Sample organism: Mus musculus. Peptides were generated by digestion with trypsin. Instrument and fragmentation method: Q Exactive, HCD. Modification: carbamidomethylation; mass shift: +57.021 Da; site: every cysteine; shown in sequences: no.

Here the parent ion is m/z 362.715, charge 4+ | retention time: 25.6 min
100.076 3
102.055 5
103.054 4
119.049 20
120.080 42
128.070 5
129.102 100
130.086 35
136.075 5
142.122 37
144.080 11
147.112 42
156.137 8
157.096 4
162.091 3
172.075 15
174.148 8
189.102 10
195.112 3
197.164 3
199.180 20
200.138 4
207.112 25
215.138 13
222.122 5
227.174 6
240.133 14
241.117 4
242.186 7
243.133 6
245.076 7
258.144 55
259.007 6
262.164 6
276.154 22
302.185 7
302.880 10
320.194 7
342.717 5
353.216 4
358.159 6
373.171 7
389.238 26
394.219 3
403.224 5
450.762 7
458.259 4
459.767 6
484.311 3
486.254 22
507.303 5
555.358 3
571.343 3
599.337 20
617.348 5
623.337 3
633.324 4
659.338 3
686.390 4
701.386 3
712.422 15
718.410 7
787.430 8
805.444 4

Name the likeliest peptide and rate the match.
ILKEDILSFLEK
Assignment confidence: very high, 99%

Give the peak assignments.
102.055 [imm E], 120.080 [imm F], 129.102 [y1-H2O], 130.086 [y1-NH3], 147.112 [y1], 199.180 [a2], 227.174 [b2], 258.144 [y2-H2O], 276.154 [y2], 358.159 [int. EDI], 373.171 [int. KED], 389.238 [y3], 484.311 [b4], 486.254 [int. LKED], 571.343 [a5], 599.337 [b5], 623.337 [y5], 712.422 [b6], 718.410 [y6-H2O]

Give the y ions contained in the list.
y1, y2, y3 and y5.

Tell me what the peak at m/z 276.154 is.
m/z 276.154 is y2: the last 2 residues (EK), charge 1+.

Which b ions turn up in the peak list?
b2, b4, b5 and b6.